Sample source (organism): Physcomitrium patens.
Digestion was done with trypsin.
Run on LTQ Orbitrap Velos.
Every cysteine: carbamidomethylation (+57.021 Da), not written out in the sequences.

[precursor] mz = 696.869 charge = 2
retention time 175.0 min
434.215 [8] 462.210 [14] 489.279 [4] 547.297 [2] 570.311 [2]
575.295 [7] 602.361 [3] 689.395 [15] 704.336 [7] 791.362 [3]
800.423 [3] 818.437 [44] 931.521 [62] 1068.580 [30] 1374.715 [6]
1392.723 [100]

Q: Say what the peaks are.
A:
| m/z | ion |
|---|---|
| 489.279 | y5 |
| 602.361 | y6 +L |
| 689.395 | y7 +S |
| 818.437 | y8 +E |
| 931.521 | y9 +L |
| 1068.580 | y10 +H |
| 570.311 | y11 2+ +A |
| 462.210 | b5 |
| 575.295 | b6 +L |
| 704.336 | b7 +E |
| 791.362 | b8 +S |
| 800.423 | y8-H2O |
| 434.215 | a5 |
| 547.297 | a6 |
| 1392.723 | precursor |

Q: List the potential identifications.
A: [Gln->pyro-Glu]-QAAAHLESLGASVR
Confidence in the match: 0.90